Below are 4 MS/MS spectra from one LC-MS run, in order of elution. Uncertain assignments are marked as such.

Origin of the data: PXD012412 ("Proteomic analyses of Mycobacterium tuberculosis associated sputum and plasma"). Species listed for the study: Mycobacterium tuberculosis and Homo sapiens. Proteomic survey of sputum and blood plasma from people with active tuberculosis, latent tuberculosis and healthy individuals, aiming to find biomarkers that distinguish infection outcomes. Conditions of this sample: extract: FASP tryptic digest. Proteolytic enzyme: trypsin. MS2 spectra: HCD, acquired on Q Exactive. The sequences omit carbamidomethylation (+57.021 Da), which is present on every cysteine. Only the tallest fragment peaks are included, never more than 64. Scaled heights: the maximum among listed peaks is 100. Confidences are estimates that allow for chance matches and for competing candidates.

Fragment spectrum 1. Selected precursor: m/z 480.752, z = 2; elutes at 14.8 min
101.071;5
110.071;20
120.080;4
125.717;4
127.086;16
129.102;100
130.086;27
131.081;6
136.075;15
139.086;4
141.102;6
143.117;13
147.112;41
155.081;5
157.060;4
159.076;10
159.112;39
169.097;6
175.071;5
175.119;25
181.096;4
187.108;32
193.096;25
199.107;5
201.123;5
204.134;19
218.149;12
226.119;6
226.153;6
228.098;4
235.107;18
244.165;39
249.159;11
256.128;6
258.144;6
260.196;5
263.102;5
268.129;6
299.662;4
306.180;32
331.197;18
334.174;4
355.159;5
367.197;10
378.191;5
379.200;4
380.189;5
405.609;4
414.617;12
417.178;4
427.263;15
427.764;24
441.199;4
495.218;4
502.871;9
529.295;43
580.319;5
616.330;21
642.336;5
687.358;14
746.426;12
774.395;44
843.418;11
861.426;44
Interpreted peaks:
mz,ion
147.112,y1 +K
244.165,y2 +P
331.197,y3 +S
529.295,y5 +PT
616.330,y6 +S
687.358,y7 +A
774.395,y8 +S
861.426,y9 +S
187.108,b2 +VS
129.102,y1-H2O
130.086,y1-NH3
226.153,y2-H2O
299.662,y6-H2O++
843.418,y9-H2O
169.097,b2-H2O
256.128,b3-H2O
159.112,a2
131.081,SA-CO internal
157.060,SS-H2O internal
159.076,SA internal
175.071,SS internal
181.096,PT-H2O internal
199.107,PT internal
Interpretation: VSSASPTSPK [99%]
Mods: none
Explained intensity: 57%
Bond coverage: 8 of 9
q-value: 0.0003

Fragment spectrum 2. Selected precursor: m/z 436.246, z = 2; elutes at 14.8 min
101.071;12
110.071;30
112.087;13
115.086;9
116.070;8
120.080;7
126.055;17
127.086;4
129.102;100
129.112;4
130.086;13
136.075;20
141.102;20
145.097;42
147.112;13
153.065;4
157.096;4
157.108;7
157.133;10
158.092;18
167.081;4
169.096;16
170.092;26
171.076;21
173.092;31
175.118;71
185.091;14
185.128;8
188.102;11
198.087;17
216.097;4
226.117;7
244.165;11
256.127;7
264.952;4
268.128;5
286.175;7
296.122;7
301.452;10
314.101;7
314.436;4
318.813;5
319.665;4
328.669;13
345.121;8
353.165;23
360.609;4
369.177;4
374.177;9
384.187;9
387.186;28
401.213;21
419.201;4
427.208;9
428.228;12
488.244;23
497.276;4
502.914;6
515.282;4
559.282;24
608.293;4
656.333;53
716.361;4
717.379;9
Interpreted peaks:
mz,ion
175.118,y1 +R
401.213,y3 +PE
488.244,y4 +S
157.108,y1-H2O
158.092,y1-NH3
384.187,y3-NH3
129.112,a1
112.087,imm(R-NH3)
Interpretation: RARSPER [35%]

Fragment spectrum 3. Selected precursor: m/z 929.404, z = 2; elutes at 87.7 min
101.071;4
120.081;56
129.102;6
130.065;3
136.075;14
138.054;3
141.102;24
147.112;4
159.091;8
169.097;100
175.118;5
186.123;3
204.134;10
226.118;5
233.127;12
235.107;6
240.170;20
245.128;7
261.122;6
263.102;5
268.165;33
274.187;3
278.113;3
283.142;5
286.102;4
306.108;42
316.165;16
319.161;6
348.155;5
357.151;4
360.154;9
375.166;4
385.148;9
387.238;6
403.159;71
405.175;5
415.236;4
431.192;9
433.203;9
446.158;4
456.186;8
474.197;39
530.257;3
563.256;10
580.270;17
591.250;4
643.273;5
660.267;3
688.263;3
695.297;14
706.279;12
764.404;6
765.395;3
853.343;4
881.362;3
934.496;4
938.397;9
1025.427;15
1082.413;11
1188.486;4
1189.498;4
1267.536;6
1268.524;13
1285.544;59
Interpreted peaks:
mz,ion
147.112,y1 +K
204.134,y2 +G
319.161,y3 +D
433.203,y4 +N
580.270,y5 +F
695.297,y6 +D
938.397,y8 +GW
1025.427,y9 +S
1188.486,y10 +Y
1285.544,y11 +P
643.273,y11++
306.108,b2 +[Carbamyl]-DF
403.159,b3 +P
474.197,b4 +A
129.102,y1-H2O
186.123,y2-H2O
1267.536,y11-H2O
1268.524,y11-NH3
385.148,b3-H2O
456.186,b4-H2O
278.113,a2
375.166,a3
141.102,PA-CO internal
169.097,PA internal
233.127,PY-CO internal
235.107,DF-CO internal
245.128,FP internal
261.122,PY internal
263.102,DF internal
268.165,PAV internal
316.165,FPA internal
348.155,PYS internal
405.175,PYSG internal
591.250,PYSGW internal
706.279,PYSGWD internal
120.081,imm(F)
136.075,imm(Y)
159.091,imm(W)
1189.498,y10 M+1
Interpretation: [Carbamyl]-DFPAVPYSGWDFNDGK [90%]
Mods: carbamylation on the N-terminus
Explained intensity: 83%
Bond coverage: 13 of 15
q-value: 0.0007

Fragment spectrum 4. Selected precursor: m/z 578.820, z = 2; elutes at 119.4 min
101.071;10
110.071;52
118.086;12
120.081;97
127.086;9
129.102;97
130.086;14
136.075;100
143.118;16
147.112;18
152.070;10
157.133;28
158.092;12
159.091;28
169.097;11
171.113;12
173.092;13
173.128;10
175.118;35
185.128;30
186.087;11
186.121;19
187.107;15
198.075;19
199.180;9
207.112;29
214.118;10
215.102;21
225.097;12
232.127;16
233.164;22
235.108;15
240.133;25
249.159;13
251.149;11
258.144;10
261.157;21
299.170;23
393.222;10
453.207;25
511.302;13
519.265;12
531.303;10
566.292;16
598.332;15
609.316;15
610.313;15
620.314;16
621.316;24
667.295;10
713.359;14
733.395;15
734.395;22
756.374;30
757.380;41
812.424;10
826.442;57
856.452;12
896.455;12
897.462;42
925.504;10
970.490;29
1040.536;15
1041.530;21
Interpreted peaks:
mz,ion
118.086,y1 +V
232.127,y2 +N
261.157,b2 +IF
511.302,b4 +IH
598.332,b5 +S
826.442,b7 +LD
925.504,b8 +V
214.118,y2-H2O
215.102,y2-NH3
233.164,a2
453.207,HSLD internal
110.071,imm(H)
120.081,imm(F)
Interpretation: IFIHSLDVNV [90%]
Mods: none
Explained intensity: 26%
Bond coverage: 6 of 9
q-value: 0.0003